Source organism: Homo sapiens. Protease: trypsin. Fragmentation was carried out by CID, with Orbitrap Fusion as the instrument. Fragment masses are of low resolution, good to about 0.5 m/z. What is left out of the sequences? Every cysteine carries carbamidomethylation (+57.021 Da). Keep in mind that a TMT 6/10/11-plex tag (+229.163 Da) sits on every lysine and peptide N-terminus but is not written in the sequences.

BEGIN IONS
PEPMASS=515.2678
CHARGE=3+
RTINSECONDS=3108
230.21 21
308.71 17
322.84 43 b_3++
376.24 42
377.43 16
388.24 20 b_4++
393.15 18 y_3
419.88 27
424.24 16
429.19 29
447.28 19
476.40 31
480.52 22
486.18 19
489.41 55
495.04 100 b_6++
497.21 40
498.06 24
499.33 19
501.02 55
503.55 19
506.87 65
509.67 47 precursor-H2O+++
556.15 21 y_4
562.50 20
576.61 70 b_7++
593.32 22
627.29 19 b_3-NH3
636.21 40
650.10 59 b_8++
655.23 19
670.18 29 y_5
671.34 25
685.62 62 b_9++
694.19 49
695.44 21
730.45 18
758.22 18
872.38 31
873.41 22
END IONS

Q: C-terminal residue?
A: R, that is, arginine.

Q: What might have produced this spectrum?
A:
  REEMVNYFAR 99%

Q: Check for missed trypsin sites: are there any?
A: Uncut after R1; total 1.

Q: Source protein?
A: N-alpha-acetyltransferase 35, NatC auxiliary subunit (NAA35, Q5VZE5), residues 322 to 331.

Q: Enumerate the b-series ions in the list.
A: b3, b4, b6, b7, b8 and b9.